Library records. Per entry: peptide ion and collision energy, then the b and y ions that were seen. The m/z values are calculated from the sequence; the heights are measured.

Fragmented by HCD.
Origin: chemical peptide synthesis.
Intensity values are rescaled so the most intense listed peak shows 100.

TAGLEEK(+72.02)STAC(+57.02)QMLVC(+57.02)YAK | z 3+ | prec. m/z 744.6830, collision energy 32
147.1128,87.4 y1
173.0921,93.8 b2
218.1499,89.2 y2
230.1135,99.3 b3
343.1976,61.4 b4
381.2133,100.0 y3
401.2031,47.7 b7++
444.7191,2.6 b8++
472.2402,25.9 b5
495.2429,16.4 b9++
530.7615,11.1 b10++
601.2828,41.5 b6
622.2852,13.6 y10++
674.8061,18.1 b12++
801.3989,69.8 b7
816.3831,3.6 y13++
846.4026,3.5 b15++
888.4309,22.4 b8
989.4786,19.7 b9
1012.4954,6.5 y8
1030.4785,6.9 y17++
1043.4681,2.1 b18++
1060.5157,19.6 b10
1065.9971,17.7 y18++
1172.5261,0.9 y9
1220.5464,3.8 b11
1348.6050,3.0 b12
1631.7590,3.8 y13

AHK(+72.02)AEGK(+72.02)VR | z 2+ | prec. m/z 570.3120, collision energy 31
175.1190,14.8 y1
209.1033,100.0 b2
266.1661,0.1 y4++
274.1874,3.5 y2
409.2194,47.8 b3
433.7220,0.5 b7++
466.2640,2.8 y7++
474.3035,1.7 y3
480.2565,7.5 b4
483.2562,0.4 b8++
531.3250,18.6 y4
534.7935,41.7 y8++
609.2991,3.8 b5
660.3675,20.9 y5
666.3206,0.7 b6
731.4046,66.0 y6
866.4366,2.8 b7
931.5207,81.6 y7
965.5051,1.1 b8
1068.5796,0.4 y8

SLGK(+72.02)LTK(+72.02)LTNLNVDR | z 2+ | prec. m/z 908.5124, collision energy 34
175.1190,100.0 y1
201.1234,40.1 b2
258.1448,71.6 b3
290.1459,10.7 y2
458.2609,24.1 b4
503.2572,15.6 y4
616.3413,26.2 y5
730.3842,55.0 y6
821.4565,11.7 b14++
831.4319,49.5 y7
944.5160,51.0 y8
1144.6321,38.2 y9
1245.6797,72.8 y10
1358.7638,52.0 y11

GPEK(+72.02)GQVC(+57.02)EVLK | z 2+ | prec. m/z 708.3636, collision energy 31
147.1128,76.6 y1
155.0815,100.0 b2
260.1969,56.8 y2
284.1241,96.2 b3
359.2653,16.2 y3
384.6980,9.9 b7++
464.7133,2.6 b8++
484.2402,40.2 b4
488.3079,13.5 y4
541.2617,3.7 b5
669.3203,14.4 b6
768.3887,1.4 b7
932.4870,7.7 y8
1057.4619,4.3 b9
1132.6030,0.7 y9
1156.5303,9.6 b10

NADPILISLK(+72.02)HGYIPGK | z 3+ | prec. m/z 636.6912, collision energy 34
147.1128,19.5 y1
186.0873,42.8 b2
204.1343,12.2 y2
301.1143,11.4 b3
301.1870,100.0 y3
386.2110,2.3 y7++
414.2711,7.3 y4
486.2691,4.6 y8++
586.3271,10.0 y10++
634.3559,7.7 y6
642.8691,7.1 y11++
699.4112,12.2 y12++
771.4148,13.2 y7
804.4796,8.3 y14++
971.5309,5.3 y8
1084.6150,2.9 y9
1171.6470,22.2 y10
1284.7311,10.9 y11
1397.8151,10.2 y12